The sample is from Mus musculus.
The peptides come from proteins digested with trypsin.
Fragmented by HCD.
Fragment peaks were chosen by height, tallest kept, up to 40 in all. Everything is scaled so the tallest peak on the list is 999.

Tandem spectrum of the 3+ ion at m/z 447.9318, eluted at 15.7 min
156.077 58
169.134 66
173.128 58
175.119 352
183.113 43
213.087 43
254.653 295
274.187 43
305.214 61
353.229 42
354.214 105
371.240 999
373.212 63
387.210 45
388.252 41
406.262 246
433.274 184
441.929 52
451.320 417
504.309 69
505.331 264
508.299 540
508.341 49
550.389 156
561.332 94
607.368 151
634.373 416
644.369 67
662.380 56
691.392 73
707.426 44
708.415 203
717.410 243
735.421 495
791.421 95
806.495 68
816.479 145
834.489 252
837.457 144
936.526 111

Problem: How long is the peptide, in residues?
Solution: It has 9 residues.

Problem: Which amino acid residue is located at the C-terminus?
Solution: Residue: arginine (R).

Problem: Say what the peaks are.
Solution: y1 +R at 175.119, y2 +V at 274.187, y3 +P at 371.240, y4 +H at 508.299, y4^2+ at 254.653, y5 +V at 607.368, y6 +T at 708.415, y7 +E at 837.457, y8 +V at 936.526, b1 +[+304.2071]-T at 406.262, b2 +V at 505.331, b3 +E at 634.373, b4 +T at 735.421, b5 +V at 834.489, y3-H2O at 353.229, y3-NH3 at 354.214, y6-NH3 at 691.392, b4-H2O at 717.410, b5-H2O at 816.479, a4 at 707.426, a5 at 806.495, precursor-H2O^3+ at 441.929, intact tag at 305.214

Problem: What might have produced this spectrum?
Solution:
* [+304.2071]-TVETVHPVR: very high, 99%

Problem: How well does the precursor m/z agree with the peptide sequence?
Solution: Using the theoretical m/z of 447.9318, one obtains an error of -0.1 ppm.

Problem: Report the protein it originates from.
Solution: HECT domain E3 ubiquitin protein ligase 4 (Hectd4, E9Q2E4), residues 1069 to 1077.

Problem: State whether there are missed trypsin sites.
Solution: It has none.

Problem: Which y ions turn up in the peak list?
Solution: y1, y2, y3, y4, y5, y6, y7 and y8.